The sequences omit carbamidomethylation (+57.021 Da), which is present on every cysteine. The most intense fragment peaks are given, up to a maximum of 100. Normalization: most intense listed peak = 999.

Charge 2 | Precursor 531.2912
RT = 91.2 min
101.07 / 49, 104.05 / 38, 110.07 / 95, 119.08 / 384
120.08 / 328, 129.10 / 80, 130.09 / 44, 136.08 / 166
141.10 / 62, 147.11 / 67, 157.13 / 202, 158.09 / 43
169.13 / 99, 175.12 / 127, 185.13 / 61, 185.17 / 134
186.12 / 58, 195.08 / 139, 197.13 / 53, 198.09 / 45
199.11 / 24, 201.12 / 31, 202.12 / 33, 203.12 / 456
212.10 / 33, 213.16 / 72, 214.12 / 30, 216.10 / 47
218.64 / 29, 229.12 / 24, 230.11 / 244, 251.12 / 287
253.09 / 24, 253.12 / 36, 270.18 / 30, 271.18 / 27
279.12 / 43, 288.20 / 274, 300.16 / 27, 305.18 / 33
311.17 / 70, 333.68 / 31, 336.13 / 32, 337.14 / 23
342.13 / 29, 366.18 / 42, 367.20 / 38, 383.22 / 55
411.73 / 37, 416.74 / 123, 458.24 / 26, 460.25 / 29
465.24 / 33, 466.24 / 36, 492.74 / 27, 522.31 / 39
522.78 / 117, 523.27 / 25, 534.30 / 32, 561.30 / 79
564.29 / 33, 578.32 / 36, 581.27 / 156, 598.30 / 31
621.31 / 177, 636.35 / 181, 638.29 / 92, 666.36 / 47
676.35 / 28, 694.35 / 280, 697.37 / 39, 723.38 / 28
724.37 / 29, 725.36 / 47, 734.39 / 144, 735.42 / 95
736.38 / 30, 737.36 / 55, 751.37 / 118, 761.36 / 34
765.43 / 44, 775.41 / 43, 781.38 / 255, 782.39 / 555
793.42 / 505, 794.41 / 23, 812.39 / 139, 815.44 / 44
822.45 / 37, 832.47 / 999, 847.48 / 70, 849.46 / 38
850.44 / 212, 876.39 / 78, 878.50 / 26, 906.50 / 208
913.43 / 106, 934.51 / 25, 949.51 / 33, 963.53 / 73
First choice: TQPVNFLSR (0.95)
Mods: none; Elemental formula: C47H76N14O14; Error: +1.2 ppm; Matched intensity: 24%; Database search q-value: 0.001; Protein match: Myb-related protein B (MYBL2, Q03237); Position in protein: 594-602; Taxon: Gallus gallus; Measured neutral mass: 1060.568 Da
Marked peaks: 101.07 = imm. Q; 120.08 = imm. F; 158.09 = y1-NH3; 175.12 = y1; 202.12 = a2; 212.10 = b2-H2O; 230.11 = b2; 311.17 = PVN internal; 416.74 = y7++; 458.24 = PVNF internal; 522.31 = y4; 636.35 = y5; 735.42 = y6; 815.44 = y7-NH3; 832.47 = y7

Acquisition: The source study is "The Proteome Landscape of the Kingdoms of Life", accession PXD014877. The sample: organism: Gallus gallus; fraction: high-pH fraction 7. Proteolysis was carried out with trypsin. Instrument: Q Exactive; fragmentation: HCD.